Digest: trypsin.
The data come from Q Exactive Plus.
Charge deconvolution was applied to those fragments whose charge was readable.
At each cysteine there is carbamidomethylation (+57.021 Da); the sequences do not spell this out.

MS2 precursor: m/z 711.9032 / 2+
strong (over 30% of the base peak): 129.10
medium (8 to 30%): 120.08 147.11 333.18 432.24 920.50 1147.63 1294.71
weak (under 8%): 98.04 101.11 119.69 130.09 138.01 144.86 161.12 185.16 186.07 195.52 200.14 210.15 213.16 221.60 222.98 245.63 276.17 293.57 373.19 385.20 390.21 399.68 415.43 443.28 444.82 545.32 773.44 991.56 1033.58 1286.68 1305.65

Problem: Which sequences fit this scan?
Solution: KFNIFDILVGEK
Confidence: 99%
Could also be: none close

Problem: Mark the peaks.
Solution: a1 at 101.11; imm F at 120.08; y1-H2O at 129.10; y1-NH3 at 130.09; y1 at 147.11; LV-CO internal at 185.16; LV internal at 213.16; b2 at 276.17; y3 at 333.18; b3-NH3 at 373.19; b3 at 390.21; y4 at 432.24; y5 at 545.32; y7 at 773.44; y8 at 920.50; b8 at 991.56; y9 at 1033.58; y10 at 1147.63; y11 at 1294.71

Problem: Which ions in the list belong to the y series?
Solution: y1, y3, y4, y5, y7, y8, y9, y10 and y11.

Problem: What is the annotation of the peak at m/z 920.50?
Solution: The peak at m/z 920.50 comes from y8, that is, the last 8 residues (FDILVGEK), charge 1+.

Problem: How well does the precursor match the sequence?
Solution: A theoretical m/z of 711.9032 puts the error at 0.0 ppm.